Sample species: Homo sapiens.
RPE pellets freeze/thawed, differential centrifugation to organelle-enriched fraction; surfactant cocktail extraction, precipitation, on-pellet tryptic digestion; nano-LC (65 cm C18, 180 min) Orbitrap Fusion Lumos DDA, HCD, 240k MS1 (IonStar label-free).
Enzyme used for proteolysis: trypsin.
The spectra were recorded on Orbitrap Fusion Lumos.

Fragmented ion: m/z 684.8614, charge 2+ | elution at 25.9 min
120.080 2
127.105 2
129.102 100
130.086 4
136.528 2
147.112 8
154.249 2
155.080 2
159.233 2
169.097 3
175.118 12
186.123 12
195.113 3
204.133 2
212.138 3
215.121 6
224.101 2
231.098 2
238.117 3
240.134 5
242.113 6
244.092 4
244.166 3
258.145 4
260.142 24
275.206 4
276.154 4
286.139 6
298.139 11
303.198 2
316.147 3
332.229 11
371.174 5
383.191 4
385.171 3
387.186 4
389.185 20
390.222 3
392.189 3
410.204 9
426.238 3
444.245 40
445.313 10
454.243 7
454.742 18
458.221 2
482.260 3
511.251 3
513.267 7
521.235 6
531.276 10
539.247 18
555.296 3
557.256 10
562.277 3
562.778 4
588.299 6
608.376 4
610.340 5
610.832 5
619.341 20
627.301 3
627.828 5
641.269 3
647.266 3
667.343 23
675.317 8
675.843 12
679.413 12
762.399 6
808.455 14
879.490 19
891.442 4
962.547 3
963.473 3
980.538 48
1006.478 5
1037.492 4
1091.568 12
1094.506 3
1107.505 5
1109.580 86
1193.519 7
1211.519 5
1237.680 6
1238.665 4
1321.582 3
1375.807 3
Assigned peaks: 147.112 [y(1) +K], 275.206 [y(2) +K], 332.229 [y(3) +G], 445.313 [y(4) +L], 608.376 [y(5) +Y], 679.413 [y(6) +A], 808.455 [y(7) +E], 879.490 [y(8) +A], 980.538 [y(9) +T], 1109.580 [y(10) +E], 555.296 [y(10)++], 1237.680 [y(11) +K], 619.341 [y(11)++], 260.142 [b(2) +MK], 389.185 [b(3) +E], 1037.492 [b(9)], 1094.506 [b(10) +G], 129.102 [y(1)-H2O], 130.086 [y(1)-NH3], 482.260 [y(9)-NH3++], 1091.568 [y(10)-H2O], 610.340 [y(11)-H2O++], 610.832 [y(11)-NH3++], 371.174 [b(3)-H2O], 539.247 [b(10)-NH3++], 186.123 [int GK], 231.098 [int ET], 240.134 [int KE-H2O], 258.145 [int KE]
Ranked matches:
- MKETAEAYLGKK (confidence 99%)
Formula: C60H101N15O19S; Monoisotopic mass: 1367.7119 Da; Precursor mass error: -2.7 ppm; Matched intensity: 59%; Backbone bonds with an ion: 11 of 11; Source protein: Endoplasmic reticulum chaperone BiP (HSPA5, P11021); Location: 153-164; Measured neutral mass: 1367.708 Da